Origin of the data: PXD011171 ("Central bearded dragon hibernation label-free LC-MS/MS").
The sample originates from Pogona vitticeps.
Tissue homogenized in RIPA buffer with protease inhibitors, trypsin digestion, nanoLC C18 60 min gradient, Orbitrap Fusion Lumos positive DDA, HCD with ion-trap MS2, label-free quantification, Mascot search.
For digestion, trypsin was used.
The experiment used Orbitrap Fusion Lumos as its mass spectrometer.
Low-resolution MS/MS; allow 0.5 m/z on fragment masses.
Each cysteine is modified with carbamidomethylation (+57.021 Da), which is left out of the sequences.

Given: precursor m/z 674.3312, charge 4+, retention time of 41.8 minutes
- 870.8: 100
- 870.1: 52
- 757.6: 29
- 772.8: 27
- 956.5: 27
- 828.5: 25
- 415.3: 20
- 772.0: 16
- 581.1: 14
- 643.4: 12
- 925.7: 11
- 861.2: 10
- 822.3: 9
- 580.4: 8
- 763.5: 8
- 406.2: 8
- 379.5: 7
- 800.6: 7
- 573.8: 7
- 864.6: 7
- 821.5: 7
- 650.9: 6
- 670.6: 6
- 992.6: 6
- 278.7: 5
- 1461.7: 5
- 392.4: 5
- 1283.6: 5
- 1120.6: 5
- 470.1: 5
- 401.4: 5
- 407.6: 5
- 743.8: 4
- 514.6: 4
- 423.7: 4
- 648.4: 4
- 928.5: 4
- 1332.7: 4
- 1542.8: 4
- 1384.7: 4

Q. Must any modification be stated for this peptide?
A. The answer is no.

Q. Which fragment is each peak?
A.
648.4: y6
763.5: y7 +D
864.6: y8 +T
992.6: y9 +K
1120.6: y10 +Q
1283.6: y11 +Y
1384.7: y12 +T
743.8: y13²⁺ +T
1542.8: y14 +G
772.0: y14²⁺
821.5: y15²⁺ +V
870.1: y16²⁺ +P
580.4: y16³⁺
643.4: b5
757.6: b6 +N
379.5: b6²⁺
828.5: b7 +A
956.5: b8 +Q
800.6: a7
928.5: a8
861.2: y16-H2O²⁺ or y23³⁺

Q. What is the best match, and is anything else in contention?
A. LREDENAQPVGTTYQKTDAAVEMK
ID confidence: confident, 99%

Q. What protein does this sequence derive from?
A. Drebrin isoform X1 (DBN1, A0ABM5FKS5), residues 150 to 173.

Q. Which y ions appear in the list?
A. y6, y7, y8, y9, y10, y11, y12, y13, y14, y15 and y16.

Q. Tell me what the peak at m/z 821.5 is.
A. The peak at m/z 821.5 is y15²⁺: the last 15 residues (VGTTYQKTDAAVEMK), charge 2+.

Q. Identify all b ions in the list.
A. b5, b6, b7 and b8.